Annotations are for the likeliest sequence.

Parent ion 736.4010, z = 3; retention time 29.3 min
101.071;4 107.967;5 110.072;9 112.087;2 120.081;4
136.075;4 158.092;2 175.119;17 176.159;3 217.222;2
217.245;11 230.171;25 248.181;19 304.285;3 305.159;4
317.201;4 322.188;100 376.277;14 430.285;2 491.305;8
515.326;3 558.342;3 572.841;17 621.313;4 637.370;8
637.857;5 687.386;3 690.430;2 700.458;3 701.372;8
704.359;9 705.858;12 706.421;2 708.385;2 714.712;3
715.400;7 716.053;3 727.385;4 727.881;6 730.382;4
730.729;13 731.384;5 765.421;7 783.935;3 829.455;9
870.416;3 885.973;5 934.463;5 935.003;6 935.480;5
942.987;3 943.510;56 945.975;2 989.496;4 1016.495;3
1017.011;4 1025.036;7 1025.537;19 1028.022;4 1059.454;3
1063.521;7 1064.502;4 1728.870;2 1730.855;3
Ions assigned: 322.188: y2; 943.510: b12^2+; 230.171: tag ion; 572.841: b6^2+; 175.119: y1; 730.729: precursor-17^3+; 829.455: b10^2+; 637.370: b7^2+; 765.421: b9^2+; 1063.521: y8; 935.003: b12-17^2+; 934.463: y7; 317.201: b1; 730.382: precursor-18^3+; 305.159: y2-17; 120.081: imm. F; 101.071: imm. Q; 515.326: b5^2+; 558.342: b3; 430.285: b2; 158.092: y1-17; 112.087: imm. R-17
Peptide candidates:
* [TMT6plex]-SLQNK[TMT6plex]DEQQQLDFR (high)
Modified residues: a TMT 6/10/11-plex tag on the N-terminus and a TMT 6/10/11-plex tag on K5
Molecular formula: C89[13C]8H157N25[15N]2O31
Calculated mass: 2206.1748 Da
Error: +2.9 ppm
Bond coverage: 10 of 13
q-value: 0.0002
Order not shown by the fragments: N4-K5, L11-D12

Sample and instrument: This one is from Rattus norvegicus. Sample details: material: adenohypophysis; multiplexed conditions: negative control and GnRH (gonadorelin) treated. Digestion enzyme: trypsin. Fragment spectra were generated by HCD and measured on Q Exactive HF.